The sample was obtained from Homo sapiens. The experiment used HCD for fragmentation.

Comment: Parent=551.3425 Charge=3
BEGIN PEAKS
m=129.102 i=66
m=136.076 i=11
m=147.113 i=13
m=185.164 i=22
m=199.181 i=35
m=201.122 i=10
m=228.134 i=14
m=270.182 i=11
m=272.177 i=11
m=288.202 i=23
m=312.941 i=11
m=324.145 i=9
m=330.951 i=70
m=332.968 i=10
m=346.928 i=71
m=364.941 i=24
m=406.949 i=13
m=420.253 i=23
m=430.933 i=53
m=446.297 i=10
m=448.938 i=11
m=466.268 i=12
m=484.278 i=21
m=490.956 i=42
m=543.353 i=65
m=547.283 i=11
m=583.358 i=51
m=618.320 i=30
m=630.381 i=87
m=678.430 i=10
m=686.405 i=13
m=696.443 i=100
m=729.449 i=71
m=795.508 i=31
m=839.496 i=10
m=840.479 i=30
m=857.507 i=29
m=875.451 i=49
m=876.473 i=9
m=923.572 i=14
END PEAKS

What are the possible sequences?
{"KLGQGVLVQVSPSLVK": "99%"}

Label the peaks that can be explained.
y1-H2O (129.102) | y1 (147.113) | SL internal (201.122) | VQ internal (228.134) | GVL internal (270.182) | y5^2 (272.177) | y8-H2O^2 (420.253) | y4 (446.297) | y5 (543.353) | b6 (583.358) | y6 (630.381) | b7-H2O (678.430) | b7 (696.443) | y7 (729.449) | b8 (795.508) | y8-H2O (839.496) | y8-NH3 (840.479) | y8 (857.507) | b9 (923.572)

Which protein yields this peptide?
Exosome complex component RRP4 (EXOSC2, Q13868), residues 165 to 180.

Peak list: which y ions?
y1, y4, y5, y6, y7 and y8.